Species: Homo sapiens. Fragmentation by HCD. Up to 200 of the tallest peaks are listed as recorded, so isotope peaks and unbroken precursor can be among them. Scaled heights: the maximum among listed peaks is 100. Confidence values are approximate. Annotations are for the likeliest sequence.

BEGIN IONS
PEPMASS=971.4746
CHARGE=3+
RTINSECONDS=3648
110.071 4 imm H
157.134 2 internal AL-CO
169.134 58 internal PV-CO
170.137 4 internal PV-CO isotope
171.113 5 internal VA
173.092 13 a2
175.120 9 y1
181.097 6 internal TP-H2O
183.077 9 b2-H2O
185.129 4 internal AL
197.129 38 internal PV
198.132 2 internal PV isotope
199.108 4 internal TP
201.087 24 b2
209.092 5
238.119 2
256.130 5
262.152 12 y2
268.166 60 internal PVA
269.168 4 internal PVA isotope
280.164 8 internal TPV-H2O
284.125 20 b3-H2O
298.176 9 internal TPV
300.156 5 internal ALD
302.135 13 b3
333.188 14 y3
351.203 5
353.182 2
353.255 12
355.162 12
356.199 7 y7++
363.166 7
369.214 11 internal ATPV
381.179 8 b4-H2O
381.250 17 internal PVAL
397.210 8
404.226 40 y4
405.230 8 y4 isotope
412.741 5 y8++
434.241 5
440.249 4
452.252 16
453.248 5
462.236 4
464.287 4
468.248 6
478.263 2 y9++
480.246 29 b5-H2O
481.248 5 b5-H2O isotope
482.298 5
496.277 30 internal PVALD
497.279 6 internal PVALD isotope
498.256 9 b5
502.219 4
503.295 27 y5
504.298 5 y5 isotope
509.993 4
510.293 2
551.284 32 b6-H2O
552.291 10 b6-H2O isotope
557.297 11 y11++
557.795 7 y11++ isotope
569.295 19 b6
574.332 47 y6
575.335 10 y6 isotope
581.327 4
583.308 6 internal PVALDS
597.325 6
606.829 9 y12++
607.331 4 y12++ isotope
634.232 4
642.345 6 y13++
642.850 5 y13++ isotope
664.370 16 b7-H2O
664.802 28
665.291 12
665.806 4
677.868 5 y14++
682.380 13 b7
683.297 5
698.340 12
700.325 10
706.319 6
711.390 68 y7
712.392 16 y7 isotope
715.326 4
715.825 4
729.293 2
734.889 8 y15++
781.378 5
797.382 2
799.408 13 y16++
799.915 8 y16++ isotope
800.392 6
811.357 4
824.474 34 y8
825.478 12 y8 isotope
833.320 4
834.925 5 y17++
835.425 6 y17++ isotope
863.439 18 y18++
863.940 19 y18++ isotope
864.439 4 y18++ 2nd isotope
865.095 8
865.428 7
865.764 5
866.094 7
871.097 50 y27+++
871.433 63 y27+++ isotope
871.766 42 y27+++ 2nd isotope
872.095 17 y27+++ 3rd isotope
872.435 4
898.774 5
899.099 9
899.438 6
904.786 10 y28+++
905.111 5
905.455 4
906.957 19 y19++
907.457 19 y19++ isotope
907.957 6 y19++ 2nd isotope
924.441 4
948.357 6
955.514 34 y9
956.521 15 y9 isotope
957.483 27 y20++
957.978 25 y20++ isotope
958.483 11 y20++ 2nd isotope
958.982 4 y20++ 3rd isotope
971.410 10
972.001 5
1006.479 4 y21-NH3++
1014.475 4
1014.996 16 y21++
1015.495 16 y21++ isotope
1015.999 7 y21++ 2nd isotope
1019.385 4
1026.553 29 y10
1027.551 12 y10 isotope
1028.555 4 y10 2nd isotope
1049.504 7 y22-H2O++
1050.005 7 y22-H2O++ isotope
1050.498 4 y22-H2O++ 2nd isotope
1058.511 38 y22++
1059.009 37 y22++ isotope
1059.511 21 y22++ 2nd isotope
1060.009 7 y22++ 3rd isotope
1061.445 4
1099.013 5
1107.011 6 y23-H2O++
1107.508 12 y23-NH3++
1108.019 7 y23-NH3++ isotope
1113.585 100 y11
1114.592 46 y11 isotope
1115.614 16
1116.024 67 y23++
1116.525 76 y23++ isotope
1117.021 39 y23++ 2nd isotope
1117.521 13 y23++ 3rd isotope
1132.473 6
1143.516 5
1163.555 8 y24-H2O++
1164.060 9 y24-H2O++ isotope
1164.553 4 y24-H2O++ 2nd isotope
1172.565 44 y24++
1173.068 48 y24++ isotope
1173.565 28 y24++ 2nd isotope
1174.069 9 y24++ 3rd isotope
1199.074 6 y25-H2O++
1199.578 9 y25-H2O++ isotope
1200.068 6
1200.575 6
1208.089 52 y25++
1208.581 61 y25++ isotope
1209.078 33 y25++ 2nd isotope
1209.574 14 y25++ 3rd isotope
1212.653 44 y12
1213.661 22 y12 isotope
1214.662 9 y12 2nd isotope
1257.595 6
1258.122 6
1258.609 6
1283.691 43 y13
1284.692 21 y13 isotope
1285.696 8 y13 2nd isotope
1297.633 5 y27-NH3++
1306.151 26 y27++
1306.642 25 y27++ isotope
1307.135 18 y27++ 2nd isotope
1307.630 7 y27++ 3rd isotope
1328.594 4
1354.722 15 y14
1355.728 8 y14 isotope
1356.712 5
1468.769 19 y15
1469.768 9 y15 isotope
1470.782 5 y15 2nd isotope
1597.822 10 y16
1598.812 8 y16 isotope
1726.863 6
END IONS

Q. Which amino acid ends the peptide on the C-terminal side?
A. It is arginine (R).

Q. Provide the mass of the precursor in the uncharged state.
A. In daltons, 2911.402, from (m/z − 1.00728) × 3.

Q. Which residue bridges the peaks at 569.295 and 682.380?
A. Between the peaks lies a gap of 113.085, matching leucine or isoleucine (L/I), for which the residue mass is 113.084.

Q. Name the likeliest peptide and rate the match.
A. EATPVALDSDTSGAENAAVSAMLHAVAASR - 99%